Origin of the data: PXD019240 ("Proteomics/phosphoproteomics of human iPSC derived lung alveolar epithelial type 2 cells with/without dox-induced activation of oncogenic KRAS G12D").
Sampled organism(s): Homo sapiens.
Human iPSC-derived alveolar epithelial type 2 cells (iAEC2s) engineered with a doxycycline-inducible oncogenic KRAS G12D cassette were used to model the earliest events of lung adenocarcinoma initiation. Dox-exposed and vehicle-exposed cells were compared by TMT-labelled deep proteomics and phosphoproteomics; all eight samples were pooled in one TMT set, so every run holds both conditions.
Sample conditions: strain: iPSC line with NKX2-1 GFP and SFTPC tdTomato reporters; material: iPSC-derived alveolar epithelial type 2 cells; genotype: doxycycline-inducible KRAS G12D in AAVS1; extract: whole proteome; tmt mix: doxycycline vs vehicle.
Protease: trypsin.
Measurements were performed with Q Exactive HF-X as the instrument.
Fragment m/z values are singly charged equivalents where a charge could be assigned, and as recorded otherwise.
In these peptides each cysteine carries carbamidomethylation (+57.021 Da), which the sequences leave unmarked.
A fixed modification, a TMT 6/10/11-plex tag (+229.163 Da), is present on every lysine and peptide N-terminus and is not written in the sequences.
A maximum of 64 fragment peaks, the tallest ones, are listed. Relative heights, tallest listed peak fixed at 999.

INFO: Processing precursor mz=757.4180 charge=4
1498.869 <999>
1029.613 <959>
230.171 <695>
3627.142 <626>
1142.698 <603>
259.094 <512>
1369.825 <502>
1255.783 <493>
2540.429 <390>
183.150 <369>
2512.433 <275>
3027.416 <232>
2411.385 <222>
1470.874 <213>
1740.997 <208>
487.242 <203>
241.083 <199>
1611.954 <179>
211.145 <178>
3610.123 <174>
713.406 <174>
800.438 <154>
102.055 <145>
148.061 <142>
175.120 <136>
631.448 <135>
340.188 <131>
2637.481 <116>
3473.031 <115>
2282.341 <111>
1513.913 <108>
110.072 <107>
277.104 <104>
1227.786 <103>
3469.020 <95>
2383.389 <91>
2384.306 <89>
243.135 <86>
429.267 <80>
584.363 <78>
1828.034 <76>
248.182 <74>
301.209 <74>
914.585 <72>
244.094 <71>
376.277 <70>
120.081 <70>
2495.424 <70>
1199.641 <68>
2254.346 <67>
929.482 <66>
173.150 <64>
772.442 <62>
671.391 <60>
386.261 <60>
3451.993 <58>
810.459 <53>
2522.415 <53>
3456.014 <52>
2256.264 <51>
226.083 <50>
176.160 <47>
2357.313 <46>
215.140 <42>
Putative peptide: AGAAGKDLLNELESPKEEPIEE
Confidence in the match: 99%
Other candidates: none
Precursor mass error: +0.0 ppm | Explained intensity: 75% | Cleavages seen: 17 of 21 | Precursor neutral mass: 3025.643 Da | Residues the ladder does not order: G2-A3, A4-K6, P15-K16
Fragment ions: {"b11": 1498.869, "b7": 1029.613, "intact tag": 230.171, "b8": 1142.698, "y2-H2O": 259.094, "b10": 1369.825, "b9": 1255.783, "b18": 2540.429, "internal PI-CO": 183.150, "a18": 2512.433, "b17": 2411.385, "a11": 1470.874, "b13": 1740.997, "y4": 487.242, "b12": 1611.954, "internal PI": 211.145, "internal PKEE": 713.406, "Imm-E": 102.055, "y1": 148.061, "internal EPI": 340.188, "b19": 2637.481, "b16": 2282.341, "y2": 277.104, "a9": 1227.786, "a17": 2383.389, "internal EL": 243.135, "b3": 429.267, "internal PKE": 584.363, "b14": 1828.034, "b1": 301.209, "b6": 914.585, "internal NE": 244.094, "y8": 1199.641, "a16": 2254.346, "internal ESPK": 671.391, "internal PKEEP": 810.459, "b18-H2O": 2522.415, "internal NE-H2O": 226.083, "internal EL-CO": 215.140}